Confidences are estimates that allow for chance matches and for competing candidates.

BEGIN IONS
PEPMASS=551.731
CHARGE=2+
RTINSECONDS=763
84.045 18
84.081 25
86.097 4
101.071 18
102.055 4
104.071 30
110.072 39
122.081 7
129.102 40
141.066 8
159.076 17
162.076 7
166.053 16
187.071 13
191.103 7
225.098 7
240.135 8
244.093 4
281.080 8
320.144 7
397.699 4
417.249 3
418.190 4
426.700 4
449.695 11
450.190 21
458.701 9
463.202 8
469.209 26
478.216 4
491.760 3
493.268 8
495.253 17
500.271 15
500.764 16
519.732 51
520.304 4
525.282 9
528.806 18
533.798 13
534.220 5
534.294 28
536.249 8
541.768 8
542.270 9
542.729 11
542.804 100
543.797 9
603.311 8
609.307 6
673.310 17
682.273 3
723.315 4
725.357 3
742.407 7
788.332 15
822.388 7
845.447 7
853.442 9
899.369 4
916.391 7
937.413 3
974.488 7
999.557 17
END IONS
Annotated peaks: 166.053 -> y1; 281.080 -> y2; 536.249 -> y4; 673.310 -> y5; 788.332 -> y6; 916.391 -> y7; 458.701 -> y7^2+; 187.071 -> b2; 723.315 -> b6; 822.388 -> b7; 937.413 -> b8; 469.209 -> b8^2+; 609.307 -> y5-CH4SO; 899.369 -> y7-NH3; 426.700 -> y7-CH4SO^2+; 449.695 -> y7-H2O^2+; 450.190 -> y7-NH3^2+; 159.076 -> a2; 519.732 -> p-CH4SO^2+; 542.729 -> p-H2O^2+; 84.045 -> imm E-H2O; 101.071 -> imm Q; 102.055 -> imm E; 110.072 -> imm H
Matches:
  GEQDHRVDM[Oxidation] (confidence 99%)
Intensity explained: 40% | Order taken from the database: G1-E2

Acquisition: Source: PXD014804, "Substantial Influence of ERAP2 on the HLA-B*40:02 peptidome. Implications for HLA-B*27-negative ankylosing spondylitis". Organism(s): Homo sapiens. Conditions of this sample: strain: HMy2.C1R transfected with HLA-B*40:02; material: B lymphoblastoid cells; extract: HLA class I-bound peptides (W6/32 immunoaffinity, acid elution). Peptides analyzed as is, no protease digest. The instrument in this experiment was Q Exactive; ions were fragmented by HCD.